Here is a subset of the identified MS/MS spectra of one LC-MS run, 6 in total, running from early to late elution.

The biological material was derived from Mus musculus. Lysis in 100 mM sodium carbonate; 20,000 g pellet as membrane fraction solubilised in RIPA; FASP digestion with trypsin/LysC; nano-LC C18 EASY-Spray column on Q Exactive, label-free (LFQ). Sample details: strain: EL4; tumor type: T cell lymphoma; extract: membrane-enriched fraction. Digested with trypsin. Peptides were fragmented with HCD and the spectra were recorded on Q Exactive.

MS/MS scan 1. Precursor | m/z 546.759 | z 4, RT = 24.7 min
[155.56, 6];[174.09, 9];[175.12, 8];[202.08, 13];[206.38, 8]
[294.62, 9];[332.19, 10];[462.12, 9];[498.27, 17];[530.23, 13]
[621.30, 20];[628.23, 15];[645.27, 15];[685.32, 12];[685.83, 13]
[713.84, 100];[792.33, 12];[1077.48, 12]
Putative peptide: NSGSNQGLGGASGSHTHTTTANK (very likely, 90%)
Molecular formula: C85H138N32O36
Peak labels:
[155.56, 6] <n/a>;[174.09, 9] <a2>;[175.12, 8] <n/a>;[202.08, 13] <b2>;[206.38, 8] <n/a>
[294.62, 9] <n/a>;[332.19, 10] <y3>;[462.12, 9] <n/a>;[498.27, 17] <n/a>;[530.23, 13] <n/a>
[621.30, 20] <y12^2+>;[628.23, 15] <b7-NH3>;[645.27, 15] <b7>;[685.32, 12] <y14^2+>;[685.83, 13] <y14^2+ 13C>
[713.84, 100] <y15^2+>;[792.33, 12] <n/a>;[1077.48, 12] <n/a>

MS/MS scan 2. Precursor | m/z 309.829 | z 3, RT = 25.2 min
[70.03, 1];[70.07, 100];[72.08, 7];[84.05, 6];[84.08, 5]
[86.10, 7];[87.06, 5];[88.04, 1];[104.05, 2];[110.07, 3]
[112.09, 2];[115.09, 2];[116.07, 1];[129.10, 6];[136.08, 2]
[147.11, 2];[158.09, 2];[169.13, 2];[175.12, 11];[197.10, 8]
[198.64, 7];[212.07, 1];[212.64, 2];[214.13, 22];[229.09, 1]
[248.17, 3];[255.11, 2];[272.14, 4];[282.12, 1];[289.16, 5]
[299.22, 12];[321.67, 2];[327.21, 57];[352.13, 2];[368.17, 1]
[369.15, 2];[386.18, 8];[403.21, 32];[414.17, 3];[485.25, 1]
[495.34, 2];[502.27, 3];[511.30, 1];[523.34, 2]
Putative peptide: EGVMHQVK (very likely, 90%)
Molecular formula: C39H66N12O12S
Protein's organism: Mus musculus
Peak labels:
[70.03, 1] <n/a>;[70.07, 100] <n/a>;[72.08, 7] <imm. V>;[84.05, 6] <imm. E-H2O>;[84.08, 5] <imm. K-NH3>
[86.10, 7] <n/a>;[87.06, 5] <n/a>;[88.04, 1] <n/a>;[104.05, 2] <imm. M>;[110.07, 3] <imm. H>
[112.09, 2] <n/a>;[115.09, 2] <n/a>;[116.07, 1] <n/a>;[129.10, 6] <y1-H2O>;[136.08, 2] <n/a>
[147.11, 2] <y1>;[158.09, 2] <n/a>;[169.13, 2] <n/a>;[175.12, 11] <n/a>;[197.10, 8] <n/a>
[198.64, 7] <n/a>;[212.07, 1] <n/a>;[212.64, 2] <n/a>;[214.13, 22] <n/a>;[229.09, 1] <n/a>
[248.17, 3] <n/a>;[255.11, 2] <n/a>;[272.14, 4] <n/a>;[282.12, 1] <n/a>;[289.16, 5] <n/a>
[299.22, 12] <n/a>;[321.67, 2] <y5^2+>;[327.21, 57] <n/a>;[352.13, 2] <n/a>;[368.17, 1] <n/a>
[369.15, 2] <n/a>;[386.18, 8] <n/a>;[403.21, 32] <n/a>;[414.17, 3] <n/a>;[485.25, 1] <n/a>
[495.34, 2] <n/a>;[502.27, 3] <n/a>;[511.30, 1] <y4>;[523.34, 2] <n/a>

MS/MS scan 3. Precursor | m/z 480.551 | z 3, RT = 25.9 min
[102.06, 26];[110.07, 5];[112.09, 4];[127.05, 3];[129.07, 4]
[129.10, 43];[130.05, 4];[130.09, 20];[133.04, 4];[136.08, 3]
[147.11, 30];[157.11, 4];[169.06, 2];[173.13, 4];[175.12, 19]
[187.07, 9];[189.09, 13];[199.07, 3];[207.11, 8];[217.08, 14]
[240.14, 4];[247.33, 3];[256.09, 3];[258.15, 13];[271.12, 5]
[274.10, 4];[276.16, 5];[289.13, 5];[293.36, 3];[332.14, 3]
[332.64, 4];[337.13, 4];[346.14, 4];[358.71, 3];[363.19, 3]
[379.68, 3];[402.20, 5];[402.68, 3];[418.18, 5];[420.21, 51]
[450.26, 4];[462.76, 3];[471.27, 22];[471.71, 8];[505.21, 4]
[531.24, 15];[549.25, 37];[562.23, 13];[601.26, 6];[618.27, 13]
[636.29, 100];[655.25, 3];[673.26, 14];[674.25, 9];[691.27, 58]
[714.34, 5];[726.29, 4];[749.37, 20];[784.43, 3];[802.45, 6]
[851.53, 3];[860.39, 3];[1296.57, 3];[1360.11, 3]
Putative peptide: C(+57.02)KESGELSEGSEK (near certain, 99%)
Molecular formula: C56H94N16O26S
Protein's organism: Mus musculus
Peak labels:
[102.06, 26] <imm. E>;[110.07, 5] <n/a>;[112.09, 4] <n/a>;[127.05, 3] <n/a>;[129.07, 4] <n/a>
[129.10, 43] <y1-H2O>;[130.05, 4] <n/a>;[130.09, 20] <y1-NH3>;[133.04, 4] <a1>;[136.08, 3] <n/a>
[147.11, 30] <y1>;[157.11, 4] <n/a>;[169.06, 2] <internal-GE-H2O>;[173.13, 4] <n/a>;[175.12, 19] <n/a>
[187.07, 9] <internal-GE>;[189.09, 13] <internal-ES-CO>;[199.07, 3] <internal-ES-H2O>;[207.11, 8] <n/a>;[217.08, 14] <internal-ES>
[240.14, 4] <n/a>;[247.33, 3] <n/a>;[256.09, 3] <internal-ESG-H2O>;[258.15, 13] <y2-H2O>;[271.12, 5] <b2-H2O>
[274.10, 4] <internal-ESG>;[276.16, 5] <y2>;[289.13, 5] <b2>;[293.36, 3] <n/a>;[332.14, 3] <n/a>
[332.64, 4] <n/a>;[337.13, 4] <b6-H2O^2+>;[346.14, 4] <b6^2+>;[358.71, 3] <n/a>;[363.19, 3] <y3>
[379.68, 3] <n/a>;[402.20, 5] <y4-H2O>;[402.68, 3] <b7^2+>;[418.18, 5] <b3>;[420.21, 51] <y4>
[450.26, 4] <n/a>;[462.76, 3] <n/a>;[471.27, 22] <n/a>;[471.71, 8] <n/a>;[505.21, 4] <b4>
[531.24, 15] <y5-H2O>;[549.25, 37] <y5>;[562.23, 13] <b5>;[601.26, 6] <n/a>;[618.27, 13] <y6-H2O>
[636.29, 100] <y6>;[655.25, 3] <n/a>;[673.26, 14] <b6-H2O>;[674.25, 9] <b6-NH3>;[691.27, 58] <b6>
[714.34, 5] <n/a>;[726.29, 4] <n/a>;[749.37, 20] <y7>;[784.43, 3] <n/a>;[802.45, 6] <n/a>
[851.53, 3] <n/a>;[860.39, 3] <y8-H2O>;[1296.57, 3] <n/a>;[1360.11, 3] <n/a>

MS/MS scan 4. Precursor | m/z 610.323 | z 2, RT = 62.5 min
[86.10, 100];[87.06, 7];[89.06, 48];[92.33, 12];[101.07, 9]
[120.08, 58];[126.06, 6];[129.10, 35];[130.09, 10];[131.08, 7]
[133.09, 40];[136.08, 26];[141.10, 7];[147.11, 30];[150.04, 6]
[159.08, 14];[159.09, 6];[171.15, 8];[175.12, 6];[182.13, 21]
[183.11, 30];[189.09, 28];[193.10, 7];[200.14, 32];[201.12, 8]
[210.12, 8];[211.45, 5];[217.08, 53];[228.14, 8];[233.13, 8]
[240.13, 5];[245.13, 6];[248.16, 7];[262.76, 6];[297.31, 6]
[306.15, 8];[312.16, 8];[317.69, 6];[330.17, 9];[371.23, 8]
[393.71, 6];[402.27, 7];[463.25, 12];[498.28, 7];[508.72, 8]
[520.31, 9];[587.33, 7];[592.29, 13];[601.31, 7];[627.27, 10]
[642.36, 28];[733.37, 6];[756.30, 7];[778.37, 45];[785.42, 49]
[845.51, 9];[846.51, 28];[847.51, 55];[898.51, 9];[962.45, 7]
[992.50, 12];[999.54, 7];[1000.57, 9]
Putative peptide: QVTIWESQTK (near certain, 99%)
Molecular formula: C54H86N14O18
Protein's organism: Mus musculus
Peak labels:
[86.10, 100] <imm. L/I>;[87.06, 7] <n/a>;[89.06, 48] <n/a>;[92.33, 12] <n/a>;[101.07, 9] <a1>
[120.08, 58] <n/a>;[126.06, 6] <n/a>;[129.10, 35] <y1-H2O>;[130.09, 10] <y1-NH3>;[131.08, 7] <n/a>
[133.09, 40] <n/a>;[136.08, 26] <n/a>;[141.10, 7] <n/a>;[147.11, 30] <y1>;[150.04, 6] <n/a>
[159.08, 14] <n/a>;[159.09, 6] <imm. W>;[171.15, 8] <n/a>;[175.12, 6] <n/a>;[182.13, 21] <n/a>
[183.11, 30] <n/a>;[189.09, 28] <n/a>;[193.10, 7] <n/a>;[200.14, 32] <a2>;[201.12, 8] <n/a>
[210.12, 8] <b2-H2O>;[211.45, 5] <n/a>;[217.08, 53] <n/a>;[228.14, 8] <b2>;[233.13, 8] <n/a>
[240.13, 5] <n/a>;[245.13, 6] <n/a>;[248.16, 7] <y2>;[262.76, 6] <n/a>;[297.31, 6] <n/a>
[306.15, 8] <n/a>;[312.16, 8] <b3-NH3>;[317.69, 6] <n/a>;[330.17, 9] <n/a>;[371.23, 8] <n/a>
[393.71, 6] <n/a>;[402.27, 7] <n/a>;[463.25, 12] <y4>;[498.28, 7] <n/a>;[508.72, 8] <n/a>
[520.31, 9] <n/a>;[587.33, 7] <n/a>;[592.29, 13] <y5>;[601.31, 7] <parent-H2O^2+>;[627.27, 10] <n/a>
[642.36, 28] <n/a>;[733.37, 6] <n/a>;[756.30, 7] <n/a>;[778.37, 45] <y6>;[785.42, 49] <n/a>
[845.51, 9] <n/a>;[846.51, 28] <n/a>;[847.51, 55] <n/a>;[898.51, 9] <n/a>;[962.45, 7] <n/a>
[992.50, 12] <y8>;[999.54, 7] <n/a>;[1000.57, 9] <n/a>

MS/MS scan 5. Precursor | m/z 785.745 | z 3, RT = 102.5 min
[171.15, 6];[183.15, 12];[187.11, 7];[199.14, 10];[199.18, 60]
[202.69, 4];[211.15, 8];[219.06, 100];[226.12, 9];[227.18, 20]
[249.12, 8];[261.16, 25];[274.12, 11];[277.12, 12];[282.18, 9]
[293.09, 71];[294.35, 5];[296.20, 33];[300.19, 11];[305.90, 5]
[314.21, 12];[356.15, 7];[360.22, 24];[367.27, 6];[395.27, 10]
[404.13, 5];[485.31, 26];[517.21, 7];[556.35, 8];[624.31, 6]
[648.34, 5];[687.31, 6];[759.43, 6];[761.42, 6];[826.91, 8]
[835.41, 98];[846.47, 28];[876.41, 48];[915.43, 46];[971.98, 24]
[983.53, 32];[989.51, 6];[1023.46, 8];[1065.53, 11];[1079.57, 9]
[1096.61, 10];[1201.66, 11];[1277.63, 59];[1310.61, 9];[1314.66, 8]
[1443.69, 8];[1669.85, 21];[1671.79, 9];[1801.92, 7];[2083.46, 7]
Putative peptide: LLSVLC(+57.02)PEESMIHSSAQIVNK (near certain, 99%)
Molecular formula: C101H171N27O33S2
Protein's organism: Mus musculus
Peak labels:
[171.15, 6] <n/a>;[183.15, 12] <n/a>;[187.11, 7] <internal-SV>;[199.14, 10] <n/a>;[199.18, 60] <a2>
[202.69, 4] <n/a>;[211.15, 8] <n/a>;[219.06, 100] <n/a>;[226.12, 9] <n/a>;[227.18, 20] <b2>
[249.12, 8] <n/a>;[261.16, 25] <y2>;[274.12, 11] <internal-LC(+57.02)>;[277.12, 12] <n/a>;[282.18, 9] <internal-LSV-H2O>
[293.09, 71] <n/a>;[294.35, 5] <n/a>;[296.20, 33] <b3-H2O>;[300.19, 11] <internal-LSV>;[305.90, 5] <n/a>
[314.21, 12] <b3>;[356.15, 7] <internal-PEE>;[360.22, 24] <y3>;[367.27, 6] <n/a>;[395.27, 10] <b4-H2O>
[404.13, 5] <n/a>;[485.31, 26] <n/a>;[517.21, 7] <n/a>;[556.35, 8] <n/a>;[624.31, 6] <n/a>
[648.34, 5] <n/a>;[687.31, 6] <internal-PEESMI>;[759.43, 6] <y7>;[761.42, 6] <n/a>;[826.91, 8] <n/a>
[835.41, 98] <y15^2+>;[846.47, 28] <y8>;[876.41, 48] <n/a>;[915.43, 46] <y16^2+>;[971.98, 24] <y17^2+>
[983.53, 32] <y9>;[989.51, 6] <n/a>;[1023.46, 8] <n/a>;[1065.53, 11] <n/a>;[1079.57, 9] <n/a>
[1096.61, 10] <y10>;[1201.66, 11] <n/a>;[1277.63, 59] <n/a>;[1310.61, 9] <n/a>;[1314.66, 8] <n/a>
[1443.69, 8] <n/a>;[1669.85, 21] <n/a>;[1671.79, 9] <n/a>;[1801.92, 7] <n/a>;[2083.46, 7] <n/a>

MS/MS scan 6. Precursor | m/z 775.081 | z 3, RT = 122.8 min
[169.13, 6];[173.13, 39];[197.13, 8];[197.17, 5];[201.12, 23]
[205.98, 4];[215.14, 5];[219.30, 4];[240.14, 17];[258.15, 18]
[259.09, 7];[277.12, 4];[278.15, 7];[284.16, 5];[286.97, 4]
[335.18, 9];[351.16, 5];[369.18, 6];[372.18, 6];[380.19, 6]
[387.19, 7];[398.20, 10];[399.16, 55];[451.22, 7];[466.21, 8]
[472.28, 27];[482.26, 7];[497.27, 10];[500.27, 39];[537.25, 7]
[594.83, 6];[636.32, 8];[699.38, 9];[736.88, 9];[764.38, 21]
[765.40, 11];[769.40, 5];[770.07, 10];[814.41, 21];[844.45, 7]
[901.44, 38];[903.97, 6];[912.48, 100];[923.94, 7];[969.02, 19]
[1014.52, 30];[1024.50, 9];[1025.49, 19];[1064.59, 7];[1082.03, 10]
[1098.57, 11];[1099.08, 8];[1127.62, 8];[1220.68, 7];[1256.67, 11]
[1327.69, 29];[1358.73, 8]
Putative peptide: KEEIPVSNVAELLHQVAMGMK (near certain, 98%)
Molecular formula: C101H171N27O31S2
Protein's organism: Mus musculus
Peak labels:
[169.13, 6] <internal-PV-CO>;[173.13, 39] <n/a>;[197.13, 8] <internal-PV>;[197.17, 5] <n/a>;[201.12, 23] <n/a>
[205.98, 4] <n/a>;[215.14, 5] <n/a>;[219.30, 4] <n/a>;[240.14, 17] <b2-H2O>;[258.15, 18] <b2>
[259.09, 7] <internal-EE>;[277.12, 4] <n/a>;[278.15, 7] <y2>;[284.16, 5] <internal-PVS>;[286.97, 4] <n/a>
[335.18, 9] <y3>;[351.16, 5] <n/a>;[369.18, 6] <b3-H2O>;[372.18, 6] <internal-EEI>;[380.19, 6] <n/a>
[387.19, 7] <b3>;[398.20, 10] <internal-PVSN>;[399.16, 55] <n/a>;[451.22, 7] <y8^2+>;[466.21, 8] <y4>
[472.28, 27] <a4>;[482.26, 7] <b4-H2O>;[497.27, 10] <internal-PVSNV>;[500.27, 39] <b4>;[537.25, 7] <y5>
[594.83, 6] <n/a>;[636.32, 8] <y6>;[699.38, 9] <n/a>;[736.88, 9] <n/a>;[764.38, 21] <y7>
[765.40, 11] <n/a>;[769.40, 5] <parent-NH3^3+>;[770.07, 10] <n/a>;[814.41, 21] <n/a>;[844.45, 7] <b15^2+>
[901.44, 38] <y8>;[903.97, 6] <y17-NH3^2+>;[912.48, 100] <y17^2+>;[923.94, 7] <n/a>;[969.02, 19] <y18^2+>
[1014.52, 30] <y9>;[1024.50, 9] <n/a>;[1025.49, 19] <n/a>;[1064.59, 7] <n/a>;[1082.03, 10] <n/a>
[1098.57, 11] <n/a>;[1099.08, 8] <n/a>;[1127.62, 8] <y10>;[1220.68, 7] <n/a>;[1256.67, 11] <n/a>
[1327.69, 29] <y12>;[1358.73, 8] <n/a>